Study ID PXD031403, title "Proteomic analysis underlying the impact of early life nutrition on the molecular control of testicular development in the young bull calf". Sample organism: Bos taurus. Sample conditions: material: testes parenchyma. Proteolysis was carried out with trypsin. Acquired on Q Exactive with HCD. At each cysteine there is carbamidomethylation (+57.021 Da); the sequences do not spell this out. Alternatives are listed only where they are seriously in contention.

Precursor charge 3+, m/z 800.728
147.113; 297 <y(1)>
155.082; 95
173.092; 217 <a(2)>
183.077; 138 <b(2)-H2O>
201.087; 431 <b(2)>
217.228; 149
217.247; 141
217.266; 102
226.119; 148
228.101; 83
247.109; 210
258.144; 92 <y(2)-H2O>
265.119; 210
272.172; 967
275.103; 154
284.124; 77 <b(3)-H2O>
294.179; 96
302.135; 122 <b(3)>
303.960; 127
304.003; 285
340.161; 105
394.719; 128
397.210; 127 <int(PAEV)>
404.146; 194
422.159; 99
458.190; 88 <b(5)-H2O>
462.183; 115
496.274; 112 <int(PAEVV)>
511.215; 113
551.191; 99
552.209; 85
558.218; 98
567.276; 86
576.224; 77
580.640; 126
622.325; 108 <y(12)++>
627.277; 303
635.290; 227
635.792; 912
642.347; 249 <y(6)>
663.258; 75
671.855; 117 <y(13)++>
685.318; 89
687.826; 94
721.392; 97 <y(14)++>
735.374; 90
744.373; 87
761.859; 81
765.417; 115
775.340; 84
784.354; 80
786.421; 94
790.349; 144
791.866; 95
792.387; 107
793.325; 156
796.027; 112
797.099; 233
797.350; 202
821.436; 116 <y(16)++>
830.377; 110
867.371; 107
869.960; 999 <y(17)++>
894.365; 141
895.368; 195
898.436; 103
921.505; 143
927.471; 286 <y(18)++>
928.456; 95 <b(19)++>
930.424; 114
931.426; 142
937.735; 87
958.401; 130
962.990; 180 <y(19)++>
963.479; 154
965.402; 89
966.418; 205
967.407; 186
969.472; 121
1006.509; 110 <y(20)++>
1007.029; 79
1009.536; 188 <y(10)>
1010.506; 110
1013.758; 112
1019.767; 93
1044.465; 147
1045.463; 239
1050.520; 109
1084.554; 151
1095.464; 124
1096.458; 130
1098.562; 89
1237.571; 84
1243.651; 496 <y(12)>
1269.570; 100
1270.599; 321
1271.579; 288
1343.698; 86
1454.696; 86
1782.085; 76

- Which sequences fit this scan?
  AETSSADPAEVVPHPQAAPPTAEK
Match probability: 99%
Apparently also in the isolation window: EAEPQNTDFSGEFK (2+, m/z 799.85): y(2) 294.179, y(5) 567.276, y(8) 930.424, y(9) 1044.465, y(11) 1269.570